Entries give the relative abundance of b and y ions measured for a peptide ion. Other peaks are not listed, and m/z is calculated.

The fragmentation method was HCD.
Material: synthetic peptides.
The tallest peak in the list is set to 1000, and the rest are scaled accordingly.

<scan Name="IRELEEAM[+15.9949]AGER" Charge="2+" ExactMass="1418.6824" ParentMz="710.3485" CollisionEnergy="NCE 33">
<moz>175.119 270.192 304.162 361.183 385.706 399.235 421.224 432.220 494.742 512.319 530.261 579.255 641.362 650.293 653.806 770.404 779.335 841.441 908.378 988.477 1021.462 1059.514 1116.535 1150.505 1245.578</moz>
<height>1000 298 41 161 18 185 49 276 70 83 18 53 479 270 67 542 211 343 226 155 173 122 88 347 268</height>
<assignment>"y1+" "b2+" "y2+" "y3+" "b6++" "b3+" "b7++" "y4+" "b8++" "b4+" "b9++" "y5+" "b5+" "y6+" "y11++" "b6+" "y7+" "b7+" "y8+" "b8+" "y9+" "b9+" "b10+" "y10+" "b11+"</assignment>
</scan>

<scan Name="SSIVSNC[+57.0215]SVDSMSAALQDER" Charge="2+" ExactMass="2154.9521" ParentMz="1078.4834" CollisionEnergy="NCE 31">
<moz>175.071 175.119 288.155 304.162 387.224 547.247 554.259 660.331 731.368 748.329 802.405 889.437 1020.478 1222.537 1321.605 1408.637 1568.668 1682.711 1769.743 1868.811</moz>
<height>54 627 482 637 136 729 109 628 694 404 824 924 468 1000 606 278 682 68 576 61</height>
<assignment>"b2+" "y1+" "b3+" "y2+" "b4+" "y4+" "y10++" "y5+" "y6+" "b7+" "y7+" "y8+" "y9+" "y11+" "y12+" "y13+" "y14+" "y15+" "y16+" "y17+"</assignment>
</scan>

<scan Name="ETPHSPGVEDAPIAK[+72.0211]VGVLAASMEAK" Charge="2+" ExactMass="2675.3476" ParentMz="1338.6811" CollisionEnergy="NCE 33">
<moz>147.113 465.209 552.241 565.265 636.302 707.339 976.513 1120.491</moz>
<height>519 615 786 1000 626 977 968 509</height>
<assignment>"y1+" "b4+" "b5+" "y5+" "y6+" "y7+" "y10+" "b11+"</assignment>
</scan>

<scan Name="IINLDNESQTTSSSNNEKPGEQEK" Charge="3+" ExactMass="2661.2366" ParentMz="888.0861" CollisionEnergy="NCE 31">
<moz>147.113 227.175 276.155 341.218 344.169 404.214 408.217 454.302 472.738 529.759 533.257 569.329 586.781 590.278 630.297 673.813 683.372 687.331 717.329 767.853 812.415 815.426 818.376 882.406 899.447 925.922 944.468 990.443 1047.464 1058.511 1104.978 1161.520 1172.554 1218.542 1229.601 1258.573 1259.586 1275.083 1346.618 1433.650 1490.697 1534.698 1635.746 1763.804 1850.836</moz>
<height>91 668 58 776 35 87 25 49 8 26 2 71 18 38 23 54 21 1000 81 100 21 182 151 54 16 357 68 52 182 57 351 142 22 182 8 15 113 38 108 93 4 92 44 15 2</height>
<assignment>"y1+" "b2+" "y2+" "b3+" "y6++" "y3+" "y7++" "b4+" "y8++" "y9++" "y4+" "b5+" "y10++" "y5+" "y11++" "y12++" "b6+" "y6+" "y13++" "y14++" "b7+" "y7+" "y15++" "y16++" "b8+" "y17++" "y8+" "y18++" "y19++" "y9+" "y20++" "y21++" "y10+" "y22++" "b11+" "b23++" "y11+" "y23++" "y12+" "y13+" "b14+" "y14+" "y15+" "y16+" "y17+"</assignment>
</scan>

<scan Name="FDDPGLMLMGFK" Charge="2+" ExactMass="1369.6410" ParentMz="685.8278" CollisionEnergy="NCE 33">
<moz>147.113 263.103 294.181 351.203 378.130 475.182 482.243 497.267 532.204 554.780 595.327 645.288 726.368 776.328 839.452 889.412 896.473 993.526 1077.474 1108.553 1223.580</moz>
<height>173 506 96 317 334 15 432 301 26 8 345 26 482 21 166 13 571 1000 8 143 116</height>
<assignment>"y1+" "b2+" "y2+" "y3+" "b3+" "b4+" "y4+" "y9++" "b5+" "y10++" "y5+" "b6+" "y6+" "b7+" "y7+" "b8+" "y8+" "y9+" "b10+" "y10+" "y11+"</assignment>
</scan>

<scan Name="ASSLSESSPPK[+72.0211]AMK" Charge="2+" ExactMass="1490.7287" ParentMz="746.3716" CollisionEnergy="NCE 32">
<moz>147.113 159.076 246.108 278.153 349.190 359.193 446.225 549.307 572.280 575.267 646.359 662.299 743.412 830.444 917.476 1046.519 1133.551 1246.635 1333.667</moz>
<height>166 132 246 102 150 31 30 53 132 38 141 60 1000 406 463 137 605 26 10</height>
<assignment>"y1+" "b2+" "b3+" "y2+" "y3+" "b4+" "b5+" "y4+" "b11++" "b6+" "y5+" "b7+" "y6+" "y7+" "y8+" "y9+" "y10+" "y11+" "y12+"</assignment>
</scan>

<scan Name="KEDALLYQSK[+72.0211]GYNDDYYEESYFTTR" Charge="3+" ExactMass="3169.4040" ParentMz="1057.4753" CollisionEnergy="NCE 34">
<moz>175.119 258.145 276.167 373.172 377.214 444.209 524.283 557.293 670.377 687.346 774.378 833.440 903.421 961.499 1032.463 1048.531 1195.527 1358.590 1473.617 1588.644 1702.687</moz>
<height>366 276 124 140 253 152 274 266 420 282 577 248 637 249 919 142 1000 344 152 179 112</height>
<assignment>"y1+" "b2+" "y2+" "b3+" "y3+" "b4+" "y4+" "b5+" "b6+" "y5+" "y6+" "b7+" "y7+" "b8+" "y8+" "b9+" "y9+" "y10+" "y11+" "y12+" "y13+"</assignment>
</scan>

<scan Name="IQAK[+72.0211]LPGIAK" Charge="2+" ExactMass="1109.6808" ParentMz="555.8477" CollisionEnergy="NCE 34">
<moz>147.113 218.150 242.150 243.158 313.187 331.234 388.255 399.758 435.276 485.308 499.306 513.303 598.392 626.387 723.440 780.461 798.508 869.545 997.604</moz>
<height>80 161 332 20 89 27 39 18 20 1000 13 41 283 12 29 10 135 598 55</height>
<assignment>"y1+" "y2+" "b2+" "y5++" "b3+" "y3+" "y4+" "y7++" "y8++" "y5+" "y9++" "b4+" "y6+" "b5+" "b6+" "b7+" "y7+" "y8+" "y9+"</assignment>
</scan>

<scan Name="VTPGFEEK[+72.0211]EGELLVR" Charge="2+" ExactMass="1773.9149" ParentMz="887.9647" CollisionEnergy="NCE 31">
<moz>175.119 201.123 274.187 387.271 408.235 500.355 545.259 629.398 631.309 637.335 638.291 686.420 739.380 751.375 760.351 787.907 815.462 838.430 1015.578 1089.510 1144.621 1146.531 1273.663 1420.732 1477.753 1574.806</moz>
<height>1000 150 79 48 19 29 15 25 5 5 23 142 6 5 80 518 94 70 107 11 82 15 122 19 26 76</height>
<assignment>"y1+" "b2+" "y2+" "y3+" "y7++" "y4+" "b9++" "y5+" "b6+" "y10++" "b11++" "y6+" "y12++" "b13++" "b7+" "y13++" "y7+" "y14++" "y8+" "b9+" "y9+" "b10+" "y10+" "y11+" "y12+" "y13+"</assignment>
</scan>